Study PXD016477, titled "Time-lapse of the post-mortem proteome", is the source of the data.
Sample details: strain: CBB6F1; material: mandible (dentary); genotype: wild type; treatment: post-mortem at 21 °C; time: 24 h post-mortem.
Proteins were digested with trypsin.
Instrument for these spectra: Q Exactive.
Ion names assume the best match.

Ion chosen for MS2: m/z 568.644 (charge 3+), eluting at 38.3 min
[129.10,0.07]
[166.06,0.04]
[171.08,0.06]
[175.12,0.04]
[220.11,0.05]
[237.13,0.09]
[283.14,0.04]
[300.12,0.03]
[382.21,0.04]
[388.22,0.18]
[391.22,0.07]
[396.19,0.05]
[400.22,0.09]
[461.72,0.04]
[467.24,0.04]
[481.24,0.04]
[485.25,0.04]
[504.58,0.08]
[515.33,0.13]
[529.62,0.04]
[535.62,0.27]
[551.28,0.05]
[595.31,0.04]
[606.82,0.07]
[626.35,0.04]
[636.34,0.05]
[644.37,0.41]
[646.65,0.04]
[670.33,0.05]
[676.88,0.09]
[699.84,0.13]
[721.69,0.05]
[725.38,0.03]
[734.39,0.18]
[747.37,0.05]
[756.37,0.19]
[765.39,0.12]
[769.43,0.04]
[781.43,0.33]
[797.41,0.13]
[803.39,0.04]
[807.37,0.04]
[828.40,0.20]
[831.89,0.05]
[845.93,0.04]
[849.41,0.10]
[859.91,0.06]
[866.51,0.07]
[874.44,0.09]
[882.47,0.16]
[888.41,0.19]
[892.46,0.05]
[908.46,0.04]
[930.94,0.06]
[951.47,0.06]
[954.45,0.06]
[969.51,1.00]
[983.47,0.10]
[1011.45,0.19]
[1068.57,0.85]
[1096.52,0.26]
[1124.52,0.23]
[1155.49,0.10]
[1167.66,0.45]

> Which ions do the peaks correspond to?
| m/z | ion |
|---|---|
| 969.51 | y8 |
| 1068.57 | y9 |
| 1167.66 | y10 |
| 644.37 | y5 |
| 781.43 | y6 |
| 535.62 | y14+++ |
| 734.39 | y13++ |
| 882.47 | y7 |
| 515.33 | y4 |
| 676.88 | y12++ |
| 237.13 | b2 |
| 400.22 | int(DGKV) |
| 391.22 | y6++ |
| 636.34 | b6 |
| 175.12 | y1 |
| 595.31 | b11++ |
| 626.35 | y5-H2O |
| 485.25 | y8++ |

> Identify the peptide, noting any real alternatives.
  VHDGKVVSTHEQVLR [high, 99%]